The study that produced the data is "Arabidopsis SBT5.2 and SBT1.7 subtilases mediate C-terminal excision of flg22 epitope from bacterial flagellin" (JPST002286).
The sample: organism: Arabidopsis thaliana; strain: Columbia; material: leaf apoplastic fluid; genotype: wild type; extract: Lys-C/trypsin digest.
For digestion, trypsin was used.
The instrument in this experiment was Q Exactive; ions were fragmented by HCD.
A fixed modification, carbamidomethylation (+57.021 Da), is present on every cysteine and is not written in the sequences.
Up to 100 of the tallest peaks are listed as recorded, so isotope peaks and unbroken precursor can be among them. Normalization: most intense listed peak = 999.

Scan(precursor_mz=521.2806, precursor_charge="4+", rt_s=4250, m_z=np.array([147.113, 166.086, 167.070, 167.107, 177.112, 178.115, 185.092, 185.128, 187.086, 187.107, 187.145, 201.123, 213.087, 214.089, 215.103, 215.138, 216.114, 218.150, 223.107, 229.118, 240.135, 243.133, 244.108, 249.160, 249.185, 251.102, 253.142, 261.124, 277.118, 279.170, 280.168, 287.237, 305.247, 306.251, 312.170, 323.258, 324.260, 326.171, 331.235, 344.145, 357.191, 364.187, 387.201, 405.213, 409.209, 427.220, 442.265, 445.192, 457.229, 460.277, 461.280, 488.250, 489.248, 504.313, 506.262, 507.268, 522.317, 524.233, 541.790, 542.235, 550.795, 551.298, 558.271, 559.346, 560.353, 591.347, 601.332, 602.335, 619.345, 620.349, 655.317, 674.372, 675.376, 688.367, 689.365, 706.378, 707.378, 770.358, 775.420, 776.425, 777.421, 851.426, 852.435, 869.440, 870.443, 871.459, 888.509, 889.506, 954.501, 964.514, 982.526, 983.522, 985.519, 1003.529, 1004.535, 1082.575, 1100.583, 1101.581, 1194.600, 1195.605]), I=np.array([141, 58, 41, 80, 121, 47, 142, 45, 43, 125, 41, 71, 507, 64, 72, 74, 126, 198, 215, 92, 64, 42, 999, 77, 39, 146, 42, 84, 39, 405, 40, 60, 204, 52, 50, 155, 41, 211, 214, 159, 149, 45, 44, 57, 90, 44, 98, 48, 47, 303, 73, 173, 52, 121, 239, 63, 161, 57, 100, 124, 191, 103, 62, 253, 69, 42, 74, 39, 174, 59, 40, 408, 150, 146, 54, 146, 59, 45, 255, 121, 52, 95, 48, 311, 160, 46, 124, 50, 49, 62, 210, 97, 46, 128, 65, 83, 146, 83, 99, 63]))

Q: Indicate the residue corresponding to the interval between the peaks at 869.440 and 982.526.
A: For a gap of 113.086, the match is leucine or isoleucine (L/I), with residue mass 113.084.

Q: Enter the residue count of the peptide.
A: Residue count: 18.

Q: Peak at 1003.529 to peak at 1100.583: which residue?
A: It works out to 97.054, which fits proline (P) (residue mass 97.053).

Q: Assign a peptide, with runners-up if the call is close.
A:
* KFETLSYLPDLTDVELAK [99%]

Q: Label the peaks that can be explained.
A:
| m/z | ion |
|---|---|
| 147.113 | y1 |
| 185.092 | int. PD-28 |
| 185.128 | int. LA |
| 187.107 | int. DV-28 |
| 187.145 | int. TL-28 |
| 201.123 | y2-17 |
| 213.087 | int. PD |
| 214.089 | int. PD iso1 |
| 215.103 | int. DV |
| 215.138 | int. TL |
| 218.150 | y2 |
| 223.107 | int. SY-28 |
| 229.118 | int. DL |
| 243.133 | int. EL |
| 251.102 | int. SY |
| 277.118 | int. FE |
| 326.171 | int. LPD |
| 331.235 | y3 |
| 344.145 | int. DVE |
| 364.187 | int. LSY |
| 387.201 | b3-18 |
| 405.213 | b3 |
| 427.220 | int. PDLT |
| 442.265 | y4-18 |
| 445.192 | int. DLTD |
| 457.229 | int. DVEL |
| 460.277 | y4 |
| 461.280 | y4 iso1 |
| 488.250 | b4-18 |
| 506.262 | b4 |
| 507.268 | b4 iso1 |
| 541.790 | y10-18^2 |
| 550.795 | y10^2 |
| 551.298 | y10^2 iso1 |
| 559.346 | y5 |
| 560.353 | y5 iso1 |
| 591.347 | a5 |
| 601.332 | b5-18 |
| 602.335 | b5-18 iso1 |
| 619.345 | b5 |
| 620.349 | b5 iso1 |
| 674.372 | y6 |
| 675.376 | y6 iso1 |
| 688.367 | b6-18 |
| 689.365 | b6-18 iso1 |
| 706.378 | b6 |
| 707.378 | b6 iso1 |
| 775.420 | y7 |
| 776.425 | y7 iso1 |
| 777.421 | y7 iso2 |
| 851.426 | b7-18 |
| 852.435 | b7-18 iso1 |
| 869.440 | b7 |
| 870.443 | b7 iso1 |
| 888.509 | y8 |
| 889.506 | y8 iso1 |
| 964.514 | b8-18 |
| 982.526 | b8 |
| 983.522 | b8 iso1 |
| 985.519 | y9-18 |
| 1003.529 | y9 |
| 1004.535 | y9 iso1 |
| 1082.575 | y10-18 |
| 1100.583 | y10 |
| 1101.581 | y10 iso1 |
| 1194.600 | b10 |
| 1195.605 | b10 iso1 |

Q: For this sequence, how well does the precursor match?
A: Error in ppm: 0.0 (calculated m/z 521.2806).

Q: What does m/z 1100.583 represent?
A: The signal at m/z 1100.583 is annotated y10: the last 10 residues (PDLTDVELAK), charge 1+.

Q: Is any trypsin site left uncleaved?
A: n = 1; after K1.